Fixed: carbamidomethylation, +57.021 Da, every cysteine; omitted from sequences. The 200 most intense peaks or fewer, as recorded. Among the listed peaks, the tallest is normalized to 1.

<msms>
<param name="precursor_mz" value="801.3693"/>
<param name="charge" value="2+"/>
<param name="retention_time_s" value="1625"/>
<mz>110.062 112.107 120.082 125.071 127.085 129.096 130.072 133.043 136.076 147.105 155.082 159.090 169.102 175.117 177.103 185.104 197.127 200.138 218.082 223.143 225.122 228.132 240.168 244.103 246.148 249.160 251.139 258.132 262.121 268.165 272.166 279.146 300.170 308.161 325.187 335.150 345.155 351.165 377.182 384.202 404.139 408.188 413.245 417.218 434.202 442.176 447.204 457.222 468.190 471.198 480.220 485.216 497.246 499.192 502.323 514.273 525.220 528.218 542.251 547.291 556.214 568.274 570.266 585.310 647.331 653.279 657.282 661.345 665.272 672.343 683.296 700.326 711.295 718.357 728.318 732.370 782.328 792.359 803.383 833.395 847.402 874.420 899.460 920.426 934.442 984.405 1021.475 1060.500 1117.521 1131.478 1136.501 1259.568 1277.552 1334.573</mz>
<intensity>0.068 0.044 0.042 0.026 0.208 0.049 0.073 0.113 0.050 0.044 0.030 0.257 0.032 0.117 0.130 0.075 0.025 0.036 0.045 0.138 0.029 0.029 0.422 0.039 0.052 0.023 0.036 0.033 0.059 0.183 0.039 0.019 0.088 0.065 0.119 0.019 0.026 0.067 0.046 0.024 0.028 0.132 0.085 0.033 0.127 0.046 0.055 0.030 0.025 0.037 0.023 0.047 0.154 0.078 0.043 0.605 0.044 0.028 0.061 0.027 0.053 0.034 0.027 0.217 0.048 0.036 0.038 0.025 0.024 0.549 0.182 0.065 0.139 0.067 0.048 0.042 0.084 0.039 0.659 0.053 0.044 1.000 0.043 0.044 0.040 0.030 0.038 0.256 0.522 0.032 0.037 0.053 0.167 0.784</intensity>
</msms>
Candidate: (+26)-QLGCGWAMSAPGNAR
Match probability: 80%
Other contenders: another sequence or form 20%
Observed mass: 1600.724 Da
Assignments:
  175.12 y1
  417.22 y4
  514.27 y5
  585.31 y6
  672.34 y7
  803.38 y8
  874.42 y9
  1060.50 y10
  1117.52 y11
  1277.55 y12
  1334.57 y13
  155.08 b1
  268.17 b2
  325.19 b3
  485.22 b4
  728.32 b6
  497.25 y5-NH3
  251.14 b2-NH3
  308.16 b3-NH3
  468.19 b4-NH3
  711.30 b6-NH3
  782.33 b7-NH3
  127.09 a1
  240.17 a2
  457.22 a4
  700.33 a6
  792.36 precursor-H2O 2+
  404.14 internal CGW
  133.04 imm. C(cam)
  159.09 imm. W

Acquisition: Sample source (organism): Homo sapiens. The study tests whether human amniotic fluid glycoproteins bind the macrophage galactose-type C-type lectin (MGL, CLEC10A), a possible immunoregulatory route during pregnancy. Amniotic fluid proteins were isolated by MGL pull-down and by the GalNAc-binding lectins WFL and VVL, and identified by LC-MS/MS. MGL-isolated proteins were also separated by gel into fractions. Sample details: material: amniotic fluid. The peptides result from digestion with trypsin. What were the spectra measured on? Orbitrap Exploris 480.